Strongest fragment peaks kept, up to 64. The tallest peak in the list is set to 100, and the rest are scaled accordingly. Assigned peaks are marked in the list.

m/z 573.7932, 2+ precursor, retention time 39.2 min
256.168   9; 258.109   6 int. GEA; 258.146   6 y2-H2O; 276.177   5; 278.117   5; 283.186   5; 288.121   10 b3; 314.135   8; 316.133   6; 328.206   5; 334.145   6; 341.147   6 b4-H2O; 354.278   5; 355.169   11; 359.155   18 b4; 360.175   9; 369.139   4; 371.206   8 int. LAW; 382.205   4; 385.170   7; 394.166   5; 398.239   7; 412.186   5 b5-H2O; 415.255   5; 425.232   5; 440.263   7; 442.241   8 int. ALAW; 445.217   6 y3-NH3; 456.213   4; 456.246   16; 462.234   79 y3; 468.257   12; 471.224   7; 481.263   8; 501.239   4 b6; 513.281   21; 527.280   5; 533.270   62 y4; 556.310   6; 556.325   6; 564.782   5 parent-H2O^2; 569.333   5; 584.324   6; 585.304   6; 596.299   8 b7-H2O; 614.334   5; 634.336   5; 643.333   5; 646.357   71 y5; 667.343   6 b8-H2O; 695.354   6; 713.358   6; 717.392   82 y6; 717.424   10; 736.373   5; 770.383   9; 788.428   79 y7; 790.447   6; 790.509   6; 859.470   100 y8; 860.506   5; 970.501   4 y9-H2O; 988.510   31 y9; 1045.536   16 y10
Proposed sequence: TGEAAALAWEK [almost certain]
Formula: C51H79N13O17
Measured neutral mass: 1145.572 Da
Stretches of unproven order: W9-K11

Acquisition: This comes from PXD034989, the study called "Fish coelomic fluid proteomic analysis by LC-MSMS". The digestion used trypsin. The experiment used timsTOF Pro as its mass spectrometer.